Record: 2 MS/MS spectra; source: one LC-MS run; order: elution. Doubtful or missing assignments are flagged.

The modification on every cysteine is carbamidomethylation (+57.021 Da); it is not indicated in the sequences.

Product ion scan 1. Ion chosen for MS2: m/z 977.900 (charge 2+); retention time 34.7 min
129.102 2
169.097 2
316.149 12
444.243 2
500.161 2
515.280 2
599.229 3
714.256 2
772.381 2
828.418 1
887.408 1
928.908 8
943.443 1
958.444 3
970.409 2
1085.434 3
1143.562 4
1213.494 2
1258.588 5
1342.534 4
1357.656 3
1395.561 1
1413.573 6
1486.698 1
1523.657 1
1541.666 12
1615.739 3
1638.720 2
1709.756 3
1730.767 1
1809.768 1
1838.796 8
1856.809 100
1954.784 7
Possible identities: unassigned
Measured neutral mass: 1953.785 Da

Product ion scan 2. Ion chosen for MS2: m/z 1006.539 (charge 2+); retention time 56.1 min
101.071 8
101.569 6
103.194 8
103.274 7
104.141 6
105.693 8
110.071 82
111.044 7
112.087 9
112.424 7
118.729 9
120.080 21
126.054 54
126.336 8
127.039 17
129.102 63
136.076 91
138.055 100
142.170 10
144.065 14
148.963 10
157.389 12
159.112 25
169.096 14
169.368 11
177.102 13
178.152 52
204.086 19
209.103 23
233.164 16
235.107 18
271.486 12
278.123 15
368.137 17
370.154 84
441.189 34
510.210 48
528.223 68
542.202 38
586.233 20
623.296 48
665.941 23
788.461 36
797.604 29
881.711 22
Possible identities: unknown
Measured neutral mass: 2011.063 Da

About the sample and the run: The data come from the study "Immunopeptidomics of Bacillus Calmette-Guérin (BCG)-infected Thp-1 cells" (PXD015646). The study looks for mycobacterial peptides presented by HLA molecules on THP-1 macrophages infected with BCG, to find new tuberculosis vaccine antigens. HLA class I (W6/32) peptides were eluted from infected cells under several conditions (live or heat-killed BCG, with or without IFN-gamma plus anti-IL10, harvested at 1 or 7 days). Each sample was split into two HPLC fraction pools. The analysis was done without digesting the sample with a protease. Tandem mass spectra were obtained on Orbitrap Fusion Lumos.